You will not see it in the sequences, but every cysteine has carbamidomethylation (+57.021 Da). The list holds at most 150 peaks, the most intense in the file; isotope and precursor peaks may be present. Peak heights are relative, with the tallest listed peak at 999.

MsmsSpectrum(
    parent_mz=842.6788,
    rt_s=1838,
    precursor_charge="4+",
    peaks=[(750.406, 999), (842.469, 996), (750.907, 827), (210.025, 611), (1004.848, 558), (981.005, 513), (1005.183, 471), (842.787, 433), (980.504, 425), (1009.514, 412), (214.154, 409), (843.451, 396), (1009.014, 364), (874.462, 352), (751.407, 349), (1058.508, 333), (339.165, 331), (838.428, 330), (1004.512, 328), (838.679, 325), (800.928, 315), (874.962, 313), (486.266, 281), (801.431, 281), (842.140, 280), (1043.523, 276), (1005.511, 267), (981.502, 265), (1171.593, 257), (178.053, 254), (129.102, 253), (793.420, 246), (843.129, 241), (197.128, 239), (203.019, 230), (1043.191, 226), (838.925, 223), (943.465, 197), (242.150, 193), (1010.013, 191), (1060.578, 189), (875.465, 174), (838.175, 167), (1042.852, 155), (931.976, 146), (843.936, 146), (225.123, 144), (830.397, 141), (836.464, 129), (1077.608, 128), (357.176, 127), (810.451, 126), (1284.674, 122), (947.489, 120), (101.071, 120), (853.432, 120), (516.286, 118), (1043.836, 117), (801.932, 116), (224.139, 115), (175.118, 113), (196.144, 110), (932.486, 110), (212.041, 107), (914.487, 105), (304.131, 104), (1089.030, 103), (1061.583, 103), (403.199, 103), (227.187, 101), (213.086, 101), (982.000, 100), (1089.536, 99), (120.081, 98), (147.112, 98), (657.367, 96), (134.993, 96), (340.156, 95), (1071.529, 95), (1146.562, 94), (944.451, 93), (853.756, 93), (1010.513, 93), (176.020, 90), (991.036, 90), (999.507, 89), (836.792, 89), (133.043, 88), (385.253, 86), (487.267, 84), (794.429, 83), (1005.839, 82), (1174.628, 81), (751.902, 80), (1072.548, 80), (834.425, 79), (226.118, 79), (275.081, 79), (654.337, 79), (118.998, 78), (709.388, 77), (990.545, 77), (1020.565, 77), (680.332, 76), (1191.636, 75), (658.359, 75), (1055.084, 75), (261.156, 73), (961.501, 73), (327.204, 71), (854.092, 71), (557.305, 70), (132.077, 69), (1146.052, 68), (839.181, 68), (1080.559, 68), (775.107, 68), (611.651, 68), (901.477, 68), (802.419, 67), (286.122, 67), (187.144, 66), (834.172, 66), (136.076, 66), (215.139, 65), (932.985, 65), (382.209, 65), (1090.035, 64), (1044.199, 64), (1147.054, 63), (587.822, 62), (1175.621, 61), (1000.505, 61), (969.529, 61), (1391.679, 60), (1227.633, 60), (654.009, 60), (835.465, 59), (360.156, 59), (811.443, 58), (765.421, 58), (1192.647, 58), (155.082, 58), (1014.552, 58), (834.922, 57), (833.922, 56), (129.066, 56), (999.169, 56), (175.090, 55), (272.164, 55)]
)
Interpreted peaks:
| m/z | ion |
|---|---|
| 101.071 | a1 |
| 120.081 | imm(F) |
| 133.043 | imm(C(cam)) |
| 155.082 | internal PG |
| 175.118 | y1 |
| 213.086 | internal DP |
| 214.154 | a2 |
| 224.139 | b2-H2O |
| 225.123 | b2-NH3 |
| 242.150 | b2 |
| 275.081 | internal NC |
| 339.165 | b3-H2O |
| 357.176 | b3 |
| 360.156 | internal PDF |
| 382.209 | internal PGIN |
| 403.199 | internal PSFA |
| 654.009 | y18^3 |
| 657.367 | y6 |
| 658.359 | y12^2 |
| 680.332 | b6-NH3 |
| 750.406 | y14^2 |
| 750.907 | y14^2 isotope |
| 751.407 | y14^2 2nd isotope |
| 751.902 | y14^2 3rd isotope |
| 793.420 | b7-NH3 |
| 794.429 | b7-NH3 isotope |
| 800.928 | y15^2 |
| 801.431 | y15^2 isotope |
| 801.932 | y15^2 2nd isotope |
| 810.451 | b7 |
| 838.175 | precursor-H2O^4 |
| 838.428 | precursor-NH3^4 |
| 838.679 | precursor-NH3^4 isotope |
| 838.925 | precursor-NH3^4 2nd isotope |
| 839.181 | precursor-NH3^4 3rd isotope |
| 853.432 | y24^3 |
| 874.462 | y16^2 |
| 874.962 | y16^2 isotope |
| 875.465 | y16^2 2nd isotope |
| 931.976 | y17^2 |
| 947.489 | b9-NH3 |
| 980.504 | y18^2 |
| 981.005 | y18^2 isotope |
| 981.502 | y18^2 2nd isotope |
| 982.000 | y18^2 3rd isotope |
| 1004.512 | y28^3 |
| 1004.848 | y28^3 isotope |
| 1005.183 | y28^3 2nd isotope |
| 1005.511 | y28^3 3rd isotope |
| 1009.014 | y19^2 |
| 1009.514 | y19^2 isotope |
| 1010.013 | y19^2 2nd isotope |
| 1010.513 | y19^2 3rd isotope |
| 1042.852 | y29^3 |
| 1043.191 | y29^3 isotope |
| 1043.523 | y29^3 2nd isotope |
| 1060.578 | b10-NH3 |
| 1061.583 | b10-NH3 isotope |
| 1077.608 | b10 |
| 1080.559 | y30^3 |
| 1089.030 | y20^2 |
| 1089.536 | y20^2 isotope |
| 1090.035 | y20^2 2nd isotope |
| 1146.052 | y21^2 |
| 1146.562 | y21^2 isotope |
| 1147.054 | y21^2 2nd isotope |
| 1174.628 | b11-NH3 |
| 1175.621 | b11-NH3 isotope |
| 1191.636 | b11 |
| 1192.647 | b11 isotope |
| 1391.679 | b13-NH3 |
Suggested sequence: QLDPSRLPGINCGPDFTPSFANLGRPALSNR
Confidence: 0.99
Modifications: only the fixed ones | Molecular formula: C146H231N45O45S | Calculated mass: 3366.6891 Da | Precursor error: -0.9 ppm | Bond coverage: 15 of 30 | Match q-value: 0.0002 | Species: Mus musculus | Residues whose order the peaks leave open: P4-L7, P8-I10, P18-S19, F20-R25, P26-N30

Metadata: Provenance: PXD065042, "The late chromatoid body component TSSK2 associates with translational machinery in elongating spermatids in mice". Organism of origin: Mus musculus. Enzyme used for proteolysis: trypsin. Data were collected with HCD fragmentation on Q Exactive HF.